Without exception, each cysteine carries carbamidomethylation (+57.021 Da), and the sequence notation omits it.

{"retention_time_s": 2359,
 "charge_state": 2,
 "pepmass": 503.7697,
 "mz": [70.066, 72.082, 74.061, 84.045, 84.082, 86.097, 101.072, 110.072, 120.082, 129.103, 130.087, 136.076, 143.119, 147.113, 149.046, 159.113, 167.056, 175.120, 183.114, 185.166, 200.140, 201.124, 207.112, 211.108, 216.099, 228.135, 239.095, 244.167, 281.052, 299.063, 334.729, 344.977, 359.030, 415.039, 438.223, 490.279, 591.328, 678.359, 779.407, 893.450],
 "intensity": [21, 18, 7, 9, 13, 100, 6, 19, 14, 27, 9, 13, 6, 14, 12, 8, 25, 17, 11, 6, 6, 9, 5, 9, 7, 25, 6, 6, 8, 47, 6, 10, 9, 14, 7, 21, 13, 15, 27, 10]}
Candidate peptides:
- INTSTPFAR [99%]
Chemical formula: C44H71N13O14; Calculated monoisotopic mass: 1005.5243 Da; Precursor error: +0.5 ppm; Matched intensity: 49%; Backbone bonds with an ion: 6 of 8; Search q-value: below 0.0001; Measured neutral mass: 1005.525 Da; Order not shown by the fragments: P6-A8
What each peak is: 70.066 = imm P | 74.061 = imm T | 86.097 = imm L/I | 120.082 = imm F | 175.120 = y1 | 200.140 = a2 | 211.108 = b2-NH3 | 216.099 = internal NT | 228.135 = b2 | 438.223 = y8-H2O 2+ | 490.279 = y4 | 591.328 = y5 | 678.359 = y6 | 779.407 = y7 | 893.450 = y8

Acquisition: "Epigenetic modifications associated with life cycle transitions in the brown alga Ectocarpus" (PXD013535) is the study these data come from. The sample was sourced from Ectocarpus siliculosus. Sample conditions: strain: Ec32; material: histones from isolated nuclei; extract: acid-extracted histones, SDS-PAGE gel band, protease digest. Protease: trypsin. Recorded with HCD fragmentation (instrument: Q Exactive HF-X).